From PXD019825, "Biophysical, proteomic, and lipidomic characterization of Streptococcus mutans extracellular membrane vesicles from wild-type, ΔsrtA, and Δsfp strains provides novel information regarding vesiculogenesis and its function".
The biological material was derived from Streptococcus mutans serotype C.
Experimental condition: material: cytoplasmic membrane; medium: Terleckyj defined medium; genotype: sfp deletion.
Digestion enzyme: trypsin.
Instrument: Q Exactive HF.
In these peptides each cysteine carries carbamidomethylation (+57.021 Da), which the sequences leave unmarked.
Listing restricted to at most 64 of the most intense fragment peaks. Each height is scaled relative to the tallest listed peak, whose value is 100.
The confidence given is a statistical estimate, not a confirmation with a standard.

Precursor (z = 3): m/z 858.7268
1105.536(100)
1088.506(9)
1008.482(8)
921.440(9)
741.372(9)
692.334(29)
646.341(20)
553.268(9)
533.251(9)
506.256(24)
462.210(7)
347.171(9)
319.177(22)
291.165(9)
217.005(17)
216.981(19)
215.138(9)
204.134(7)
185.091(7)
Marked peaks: 185.091 is internal PS, 204.134 is y2, 291.165 is y3, 319.177 is a4, 347.171 is b4, 462.210 is internal AGFW, 506.256 is y5, 533.251 is b5, 553.268 is y10++, 646.341 is b6, 692.334 is y6, 921.440 is y8, 1008.482 is y9, 1088.506 is y10-NH3, 1105.536 is y10
Sequence: AAGFWIFGTDMNGTPSTQWNTSGK
Confidence in the match: strong, 90%
Monoisotopic mass: 2573.1645 Da | Precursor error: -2.3 ppm | Explained intensity: 84% | Bonds covered: 10 of 23 | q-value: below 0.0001 | From protein: 23S rRNA (Guanosine(2251)-2'-O)-methyltransferase RlmB (rlmB, A0AAX1K1R2) | Position in protein: 172-195 | Protein's organism: Streptococcus mutans | Precursor neutral mass: 2573.159 Da | Order not shown by the fragments: A1-F4, F7-T14, T17-Q18, N20-T21, G23-K24